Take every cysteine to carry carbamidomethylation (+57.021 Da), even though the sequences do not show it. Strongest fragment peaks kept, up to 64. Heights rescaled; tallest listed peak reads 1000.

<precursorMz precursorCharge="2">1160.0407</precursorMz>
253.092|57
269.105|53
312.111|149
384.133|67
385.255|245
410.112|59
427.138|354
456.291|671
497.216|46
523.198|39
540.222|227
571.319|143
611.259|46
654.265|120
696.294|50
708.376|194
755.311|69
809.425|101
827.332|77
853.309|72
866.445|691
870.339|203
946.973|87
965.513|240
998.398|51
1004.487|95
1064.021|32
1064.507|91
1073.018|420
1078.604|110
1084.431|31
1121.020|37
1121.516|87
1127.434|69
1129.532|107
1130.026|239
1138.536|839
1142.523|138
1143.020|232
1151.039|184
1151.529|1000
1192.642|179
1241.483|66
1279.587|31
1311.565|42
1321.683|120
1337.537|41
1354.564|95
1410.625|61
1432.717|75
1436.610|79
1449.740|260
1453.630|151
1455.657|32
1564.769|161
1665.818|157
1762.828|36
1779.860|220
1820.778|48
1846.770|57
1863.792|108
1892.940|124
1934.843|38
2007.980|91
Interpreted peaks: 385.255 [y(3) +PIR] | 456.291 [y(4) +A] | 571.319 [y(5) +D] | 708.376 [y(6) +H] | 809.425 [y(7) +T] | 866.445 [y(8) +G] | 965.513 [y(9) +V] | 1078.604 [y(10) +L] | 1192.642 [y(11) +N] | 1321.683 [y(12) +E] | 1449.740 [y(13) +Q] | 1564.769 [y(14) +D] | 1665.818 [y(15) +T] | 1779.860 [y(16) +N] | 1892.940 [y(17) +L] | 946.973 [y(17)^2] | 2007.980 [y(18) +D] | 1004.487 [y(18)^2] | 1073.018 [y(19)^2 +H] | 312.111 [b(2) +[Carbamyl]-MH] | 427.138 [b(3) +D] | 540.222 [b(4) +L] | 654.265 [b(5) +N] | 755.311 [b(6) +T] | 870.339 [b(7) +D] | 998.398 [b(8) +Q] | 1127.434 [b(9) +E] | 1241.483 [b(10) +N] | 1354.564 [b(11) +L] | 1453.630 [b(12) +V] | 1863.792 [b(16)] | 1432.717 [y(13)-NH3] | 1762.828 [y(16)-NH3] | 1064.021 [y(19)-H2O^2] | 1064.507 [y(19)-NH3^2] | 853.309 [b(7)-NH3] | 1337.537 [b(11)-NH3] | 1436.610 [b(12)-NH3] | 1846.770 [b(16)-NH3] | 1151.039 [parent-H2O^2] | 1151.529 [parent-NH3^2] | 253.092 [HD internal]
ID: [Carbamyl]-MHDLNTDQENLVGTHDAPIR (prob. 0.99)
Modifications: carbamylation on the N-terminus
Chemical formula: C95H151N31O35S
Monoisotopic mass: 2318.0710 Da
Precursor mass error: -1.8 ppm
Share of listed intensity explained: 76%
Protein: Mitotic checkpoint protein BUB3 (BUB3, O43684)
Position in protein: 81-100
Taxon: Homo sapiens

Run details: Species: Homo sapiens. Experimental condition: strain: BT-474; material: cultured breast cancer cells; extract: full proteome, hydrophilic strong anion exchange fractionation; fraction: 16. Proteins were digested with trypsin. The fragmentation method was HCD.